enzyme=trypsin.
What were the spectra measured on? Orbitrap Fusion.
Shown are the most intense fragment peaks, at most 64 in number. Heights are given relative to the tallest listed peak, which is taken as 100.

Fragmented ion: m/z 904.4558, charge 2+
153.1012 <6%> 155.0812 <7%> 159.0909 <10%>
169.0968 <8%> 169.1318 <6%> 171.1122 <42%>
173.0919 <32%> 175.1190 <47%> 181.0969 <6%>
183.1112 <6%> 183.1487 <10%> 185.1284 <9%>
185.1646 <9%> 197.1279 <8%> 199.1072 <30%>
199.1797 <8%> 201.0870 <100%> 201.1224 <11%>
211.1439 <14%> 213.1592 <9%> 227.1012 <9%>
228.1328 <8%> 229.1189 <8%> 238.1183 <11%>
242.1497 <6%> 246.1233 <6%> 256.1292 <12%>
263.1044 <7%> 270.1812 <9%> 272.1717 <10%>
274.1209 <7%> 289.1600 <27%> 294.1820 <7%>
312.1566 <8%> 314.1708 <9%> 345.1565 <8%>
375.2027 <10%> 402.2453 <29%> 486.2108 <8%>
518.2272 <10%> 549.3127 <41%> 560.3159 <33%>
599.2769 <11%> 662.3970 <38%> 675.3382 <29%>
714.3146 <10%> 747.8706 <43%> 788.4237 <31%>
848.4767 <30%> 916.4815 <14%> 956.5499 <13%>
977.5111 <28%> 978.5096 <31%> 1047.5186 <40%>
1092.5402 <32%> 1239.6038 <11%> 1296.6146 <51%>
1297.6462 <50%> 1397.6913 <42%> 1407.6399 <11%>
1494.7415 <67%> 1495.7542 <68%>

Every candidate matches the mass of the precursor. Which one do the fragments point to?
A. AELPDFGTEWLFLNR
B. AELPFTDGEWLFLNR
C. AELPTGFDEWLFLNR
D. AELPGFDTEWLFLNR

C, sequence AELPTGFDEWLFLNR. Matched ions (b and y): 12 for A, 12 for B, 15 for C and 12 for D.

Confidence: almost certain
Peak annotations: 159.0909 [imm W], 171.1122 [internal PT-CO], 173.0919 [a2], 175.1190 [y1], 181.0969 [internal PT-H2O], 183.1487 [internal LP-CO], 199.1072 [internal PT], 201.0870 [b2], 211.1439 [internal LP], 228.1328 [internal LN], 238.1183 [internal PTG-H2O], 256.1292 [internal PTG], 263.1044 [internal FD], 289.1600 [y2], 314.1708 [b3], 375.2027 [internal FLN], 402.2453 [y3], 518.2272 [internal PTGFD], 549.3127 [y4], 662.3970 [y5], 747.8706 [y12++], 848.4767 [y6], 977.5111 [y7], 978.5096 [y7 isotope], 1092.5402 [y8], 1239.6038 [y9], 1296.6146 [y10], 1397.6913 [y11], 1494.7415 [y12], 1495.7542 [y12 isotope]
Probable co-eluting peptide: LVEPMAGEIDLDGVDIMQLDQSGLR (3+, m/z 905.45): 213.1592 [b2], 560.3159 [y5], 675.3382 [y6], 788.4237 [y7], 916.4815 [y8], 1047.5186 [y9]